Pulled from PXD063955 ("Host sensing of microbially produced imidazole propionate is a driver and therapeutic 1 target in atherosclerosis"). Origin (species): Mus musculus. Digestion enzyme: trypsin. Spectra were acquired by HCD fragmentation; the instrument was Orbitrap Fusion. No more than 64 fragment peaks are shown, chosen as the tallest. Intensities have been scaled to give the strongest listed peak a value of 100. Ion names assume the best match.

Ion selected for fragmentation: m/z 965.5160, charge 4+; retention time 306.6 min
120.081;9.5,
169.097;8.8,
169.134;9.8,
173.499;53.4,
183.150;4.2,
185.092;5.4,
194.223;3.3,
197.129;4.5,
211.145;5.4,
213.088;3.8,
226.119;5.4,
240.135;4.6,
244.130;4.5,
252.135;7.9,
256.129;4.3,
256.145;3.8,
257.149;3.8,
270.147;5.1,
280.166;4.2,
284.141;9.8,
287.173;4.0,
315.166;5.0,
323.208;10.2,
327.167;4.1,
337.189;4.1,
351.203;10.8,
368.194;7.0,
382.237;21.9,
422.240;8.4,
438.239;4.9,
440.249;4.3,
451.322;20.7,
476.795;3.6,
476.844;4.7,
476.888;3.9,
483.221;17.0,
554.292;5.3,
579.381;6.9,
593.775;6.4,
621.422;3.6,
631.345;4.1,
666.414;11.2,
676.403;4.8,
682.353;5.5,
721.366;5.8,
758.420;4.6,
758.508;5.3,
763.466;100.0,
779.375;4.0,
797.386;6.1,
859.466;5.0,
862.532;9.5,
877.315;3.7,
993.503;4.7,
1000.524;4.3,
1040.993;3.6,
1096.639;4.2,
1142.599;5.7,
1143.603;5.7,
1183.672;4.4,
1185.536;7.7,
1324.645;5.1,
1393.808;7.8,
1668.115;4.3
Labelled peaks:
451.322 y1
579.381 y2
666.414 y3
763.466 y4
382.237 y4²⁺
862.532 y5
1096.639 y7
1183.672 y8
1393.808 y10
244.130 b3
315.166 b4
554.292 b7
682.353 b8
797.386 b9
993.503 b11
1324.645 b14
169.097 b2-H2O
226.119 b3-H2O
779.375 b9-H2O
287.173 a4
169.134 int. PV-CO
183.150 int. PL-CO
185.092 int. PS
197.129 int. PV
211.145 int. PL
213.088 int. DP
240.135 int. APA
252.135 int. PGP
256.129 int. TPG
256.145 int. PW-CO
270.147 int. PAT
284.141 int. PW
337.189 int. APAP
351.203 int. PGPV
368.194 int. PAAQ
422.240 int. PGPVA
438.239 int. PAPAT
483.221 int. PAAQD
631.345 int. PLSSFV
120.081 immonium F
Leading candidate: VSGAPAAQDPVTETPGPVAPAPATPWPLSSFVPSQK[TMTpro]
How sure: 90%
Mods: a TMTpro tag on K36
Precursor mass error: +4.8 ppm
Share of listed intensity explained: 70%
Cleavages seen: 15 of 35
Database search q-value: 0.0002
Neutral mass: 3858.035 Da